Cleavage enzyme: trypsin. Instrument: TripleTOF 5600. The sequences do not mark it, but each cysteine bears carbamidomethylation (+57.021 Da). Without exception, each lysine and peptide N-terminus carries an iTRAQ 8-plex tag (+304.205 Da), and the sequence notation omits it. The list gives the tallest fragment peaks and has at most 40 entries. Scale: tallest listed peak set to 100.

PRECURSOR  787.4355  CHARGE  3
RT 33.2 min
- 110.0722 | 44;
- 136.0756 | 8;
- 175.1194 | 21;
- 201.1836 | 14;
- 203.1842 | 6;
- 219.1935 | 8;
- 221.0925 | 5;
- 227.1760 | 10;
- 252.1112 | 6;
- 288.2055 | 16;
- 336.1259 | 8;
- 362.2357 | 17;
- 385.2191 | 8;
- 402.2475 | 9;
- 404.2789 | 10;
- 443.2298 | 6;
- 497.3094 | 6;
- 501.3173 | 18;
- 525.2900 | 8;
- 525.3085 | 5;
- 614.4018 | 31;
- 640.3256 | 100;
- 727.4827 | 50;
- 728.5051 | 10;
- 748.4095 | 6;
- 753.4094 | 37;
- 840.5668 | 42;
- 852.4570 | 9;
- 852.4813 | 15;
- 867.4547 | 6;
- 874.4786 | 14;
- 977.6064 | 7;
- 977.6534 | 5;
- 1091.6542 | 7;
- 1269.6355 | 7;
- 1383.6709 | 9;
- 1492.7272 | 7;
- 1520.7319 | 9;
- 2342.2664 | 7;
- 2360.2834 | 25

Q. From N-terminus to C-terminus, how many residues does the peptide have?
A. It has 19 residues.

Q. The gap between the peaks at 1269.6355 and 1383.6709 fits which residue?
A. The two peaks differ by 114.0354; this matches asparagine (N), residue mass 114.0429.

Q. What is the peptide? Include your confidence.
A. GYDIVSGGTDNHLLLVNLR
Assignment confidence: confident

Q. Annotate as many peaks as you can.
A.
- 640.3256: b3
- 727.4827: y6
- 110.0722: H immonium
- 840.5668: y7
- 753.4094: b4
- 614.4018: y5
- 2360.2834: prec
- 175.1194: y1
- 501.3173: y4
- 362.2357: b1
- 288.2055: y2
- 852.4813: b5
- 227.1760: internal LL
- 1383.6709: b11
- 402.2475: y3
- 1520.7319: b12
- 385.2191: y3-17
- 136.0756: Y immonium
- 1492.7272: a12
- 1269.6355: b10
- 252.1112: internal NH
- 497.3094: a2

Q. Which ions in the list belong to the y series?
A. y1, y2, y3, y4, y5, y6 and y7.